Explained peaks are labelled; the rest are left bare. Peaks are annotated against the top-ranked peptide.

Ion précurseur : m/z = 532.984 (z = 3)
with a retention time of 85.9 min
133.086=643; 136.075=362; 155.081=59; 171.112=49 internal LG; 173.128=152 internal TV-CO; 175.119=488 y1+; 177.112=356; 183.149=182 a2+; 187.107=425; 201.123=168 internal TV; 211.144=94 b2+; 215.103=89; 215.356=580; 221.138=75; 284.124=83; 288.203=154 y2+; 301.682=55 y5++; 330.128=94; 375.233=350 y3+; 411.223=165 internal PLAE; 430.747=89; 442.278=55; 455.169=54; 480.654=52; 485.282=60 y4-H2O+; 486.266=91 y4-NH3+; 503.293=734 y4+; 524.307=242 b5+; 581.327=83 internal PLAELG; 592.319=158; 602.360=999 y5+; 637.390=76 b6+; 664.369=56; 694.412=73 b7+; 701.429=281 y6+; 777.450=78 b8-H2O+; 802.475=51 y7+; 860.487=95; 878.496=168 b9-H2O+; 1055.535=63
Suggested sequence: IPLAELGTTVVQSIR 99%
Modifications: none | Molecular formula: C71H125N19O22 | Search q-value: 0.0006 | Measured neutral mass: 1595.930 Da

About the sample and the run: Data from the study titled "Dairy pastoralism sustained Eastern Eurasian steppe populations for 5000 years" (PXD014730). Conditions of this sample: organism: Homo sapiens (ancient); material: dental calculus; extract: demineralized, SP3 protein extraction. The protein sample was treated with trypsin for digestion. Acquired on Q Exactive.